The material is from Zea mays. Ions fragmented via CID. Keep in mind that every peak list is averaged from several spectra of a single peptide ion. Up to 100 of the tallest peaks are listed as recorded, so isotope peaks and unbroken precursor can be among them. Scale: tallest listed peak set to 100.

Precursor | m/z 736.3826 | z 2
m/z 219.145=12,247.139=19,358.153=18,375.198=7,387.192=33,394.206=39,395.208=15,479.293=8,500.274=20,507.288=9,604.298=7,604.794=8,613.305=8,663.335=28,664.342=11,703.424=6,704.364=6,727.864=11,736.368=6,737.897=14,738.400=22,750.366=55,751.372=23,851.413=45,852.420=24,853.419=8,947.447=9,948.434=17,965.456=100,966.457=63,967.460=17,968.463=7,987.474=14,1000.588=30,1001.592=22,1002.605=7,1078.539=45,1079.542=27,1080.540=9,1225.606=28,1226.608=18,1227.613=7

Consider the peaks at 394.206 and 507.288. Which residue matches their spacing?
The distance between the peaks is 113.082, which fits the residue mass of leucine or isoleucine (L/I), 113.084.

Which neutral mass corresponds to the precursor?
The calculation (m/z − 1.00728) × 2 returns 1470.751 Da.

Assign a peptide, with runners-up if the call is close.
VFFINTSYLPDR
Assignment confidence: 0.99

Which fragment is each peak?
{"219.145": "a2", "247.139": "b2", "375.198": "int. FIN", "387.192": "y3", "394.206": "b3", "395.208": "b3 isotope", "479.293": "a4", "500.274": "y4", "507.288": "b4", "604.298": "b5-NH3", "604.794": "y10-NH3++", "613.305": "y10++", "663.335": "y5", "664.342": "y5 isotope", "704.364": "b6-H2O", "727.864": "prec-NH3++", "736.368": "prec++", "750.366": "y6", "751.372": "y6 isotope", "851.413": "y7", "852.420": "y7 isotope", "853.419": "y7 2nd isotope", "947.447": "y8-H2O", "948.434": "y8-NH3", "965.456": "y8", "966.457": "y8 isotope", "967.460": "y8 2nd isotope", "968.463": "y8 3rd isotope", "1078.539": "y9", "1079.542": "y9 isotope", "1080.540": "y9 2nd isotope", "1225.606": "y10", "1226.608": "y10 isotope", "1227.613": "y10 2nd isotope"}

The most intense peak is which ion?
What appears at m/z 965.456 is y8, namely the last 8 residues (NTSYLPDR), charge 1+.

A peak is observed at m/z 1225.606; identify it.
m/z 1225.606, ion y10, the last 10 residues (FINTSYLPDR), charge 1+.

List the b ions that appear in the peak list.
b2, b3 and b4.

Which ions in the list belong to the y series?
y3, y4, y5, y6, y7, y8, y9 and y10.